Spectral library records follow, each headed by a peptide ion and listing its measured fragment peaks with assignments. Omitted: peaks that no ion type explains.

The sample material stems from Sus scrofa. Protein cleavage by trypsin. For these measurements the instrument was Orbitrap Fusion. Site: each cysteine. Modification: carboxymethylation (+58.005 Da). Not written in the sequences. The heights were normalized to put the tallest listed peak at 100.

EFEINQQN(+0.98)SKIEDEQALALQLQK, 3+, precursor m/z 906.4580
#1 (242.1505, 15) [int. LQ]
#2 (243.1094, 10) [int. NQ]
#3 (245.0780, 8) [int. ED]
#4 (249.1235, 45) [a_2]
#5 (258.1451, 10) [y_2-NH3]
#6 (259.1078, 37) [b_2-H2O]
#7 (275.1710, 16) [y_2]
#8 (277.1183, 25) [b_2]
#9 (313.1880, 8) [int. QAL]
#10 (388.1511, 43) [b_3-H2O]
#11 (388.2568, 27) [y_3]
#12 (406.1617, 62) [b_3]
#13 (426.2729, 9) [int. LALQ]
#14 (498.3076, 9) [y_4-H2O]
#15 (501.2358, 16) [b_4-H2O]
#16 (516.3156, 39) [y_4]
#17 (615.2842, 11) [b_5-H2O]
#18 (629.3995, 47) [y_5]
#19 (633.2867, 10) [b_5]
#20 (700.4366, 100) [y_6]
#21 (743.3361, 13) [b_6-H2O]
#22 (761.3520, 10) [b_6]
#23 (813.5209, 80) [y_7]
#24 (813.9570, 9) [y_14++]
#25 (848.9619, 9) [y_15-NH3++]
#26 (857.4700, 29) [y_15++]
#27 (857.9713, 34) [y_15++ isotope]
#28 (884.5566, 73) [y_8]
#29 (889.4022, 12) [b_7]
#30 (914.9880, 36) [y_16++]
#31 (943.9350, 14) [b_16-H2O++]
#32 (944.4297, 22) [b_16-NH3++]
#33 (970.5091, 33) [y_17-NH3++]
#34 (979.0114, 14) [y_17++]
#35 (1012.6121, 26) [y_9]
#36 (1034.0343, 9) [y_18-H2O++]
#37 (1034.5312, 26) [y_18-NH3++]
#38 (1043.0417, 14) [y_18++]
#39 (1091.5514, 18) [y_19-NH3++]
#40 (1092.0549, 29) [y_19-NH3++ isotope]
#41 (1100.0688, 65) [y_19++]
#42 (1141.6572, 14) [y_10]
#43 (1142.6677, 19) [y_10 isotope]
#44 (1148.1028, 10) [y_20-NH3++]
#45 (1156.6105, 30) [y_20++]
#46 (1212.6238, 7) [y_21-NH3++]
#47 (1221.1327, 19) [y_21++]
#48 (1256.6805, 25) [y_11]
#49 (1385.7217, 27) [y_12]
#50 (1498.8243, 10) [y_13]
#51 (1713.9390, 13) [y_15]
Conf.: 0.99

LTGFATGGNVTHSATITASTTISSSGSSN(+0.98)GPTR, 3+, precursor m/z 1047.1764
#1 (173.0912, 2) [int. AT]
#2 (187.1438, 4) [a_2]
#3 (215.1390, 3) [b_2]
#4 (373.2195, 5) [y_3]
#5 (377.1822, 4) [int. TGFA]
#6 (430.2411, 52) [y_4]
#7 (472.2561, 3) [b_5-H2O]
#8 (490.2614, 4) [b_5]
#9 (545.2689, 12) [y_5]
#10 (632.2997, 11) [y_6]
#11 (657.8252, 3) [b_14++]
#12 (699.3441, 14) [b_15-H2O++]
#13 (708.3508, 10) [b_15++]
#14 (719.3339, 13) [y_7]
#15 (755.8881, 7) [b_16-H2O++]
#16 (764.8883, 5) [b_16++]
#17 (776.3573, 34) [y_8]
#18 (806.4100, 16) [b_17-H2O++]
#19 (815.4141, 8) [b_17++]
#20 (841.9253, 12) [b_18-H2O++]
#21 (850.9346, 11) [b_18++]
#22 (863.3859, 29) [y_9]
#23 (885.4454, 8) [b_19-H2O++]
#24 (894.4519, 9) [b_19++]
#25 (936.4650, 5) [b_20-NH3++]
#26 (950.4174, 38) [y_10]
#27 (986.4888, 15) [b_21-H2O++]
#28 (1019.4350, 6) [y_11-H2O]
#29 (1037.4503, 100) [y_11]
#30 (1043.0266, 7) [b_22-H2O++]
#31 (1095.5551, 3) [b_23++]
#32 (1150.5349, 41) [y_12]
#33 (1246.5946, 3) [y_26++]
#34 (1251.5797, 23) [y_13]
#35 (1314.6515, 6) [b_14]
#36 (1352.6290, 13) [y_14]
#37 (1361.1600, 4) [y_29++]
#38 (1415.6851, 8) [b_15]
#39 (1439.6597, 15) [y_15]
#40 (1511.7460, 6) [b_16-NH3]
#41 (1528.7722, 17) [b_16]
#42 (1611.7520, 7) [y_17]
#43 (1700.8633, 5) [b_18]
Conf.: 0.99